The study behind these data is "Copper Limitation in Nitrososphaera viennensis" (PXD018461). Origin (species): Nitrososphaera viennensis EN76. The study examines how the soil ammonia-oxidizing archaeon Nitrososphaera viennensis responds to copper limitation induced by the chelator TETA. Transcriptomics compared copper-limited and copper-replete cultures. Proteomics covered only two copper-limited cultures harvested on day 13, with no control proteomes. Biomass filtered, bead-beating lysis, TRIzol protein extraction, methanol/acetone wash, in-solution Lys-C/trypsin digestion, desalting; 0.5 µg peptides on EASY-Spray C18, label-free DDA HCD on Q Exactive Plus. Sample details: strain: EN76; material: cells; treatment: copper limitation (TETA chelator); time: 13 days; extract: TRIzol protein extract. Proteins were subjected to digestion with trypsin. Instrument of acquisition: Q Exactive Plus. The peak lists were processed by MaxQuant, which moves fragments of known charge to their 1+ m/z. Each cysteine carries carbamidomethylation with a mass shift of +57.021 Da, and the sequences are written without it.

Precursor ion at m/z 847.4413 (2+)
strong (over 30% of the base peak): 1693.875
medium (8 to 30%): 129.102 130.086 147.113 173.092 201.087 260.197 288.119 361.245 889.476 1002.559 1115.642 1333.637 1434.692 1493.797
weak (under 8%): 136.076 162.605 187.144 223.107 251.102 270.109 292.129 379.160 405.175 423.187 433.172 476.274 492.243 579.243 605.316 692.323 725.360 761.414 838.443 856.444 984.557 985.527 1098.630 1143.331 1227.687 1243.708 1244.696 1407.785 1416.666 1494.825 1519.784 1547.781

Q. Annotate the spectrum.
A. 147.113 y1 +K; 260.197 y2 +L; 361.245 y3 +T; 476.274 y4 +D; 605.316 y5 +E; 761.414 y6 +R; 889.476 y7 +Q; 1002.559 y8 +L; 1115.642 y9 +I; 1243.708 y10 +Q; 1493.797 y12 +SY; 201.087 b2 +AE; 288.119 b3 +S; 579.243 b5 +YQ; 692.323 b6 +I; 1333.637 b11; 1434.692 b12 +T; 1547.781 b13 +L; 129.102 y1-18; 130.086 y1-17; 984.557 y8-18; 985.527 y8-17; 270.109 b3-18; 433.172 b4-18; 1416.666 b12-18; 173.092 a2; 1519.784 a13; 838.443 precursor-18(2+); 1693.875 precursor; 223.107 internal-SY-28; 251.102 internal-SY; 292.129 internal-YQ; 379.160 internal-SYQ; 492.243 internal-SYQI; 136.076 immonium Y

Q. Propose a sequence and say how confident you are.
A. AESYQILQREDTLK (99%)

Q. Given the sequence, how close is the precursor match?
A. The calculated m/z equals 847.4414; accordingly, the error equals -0.1 ppm.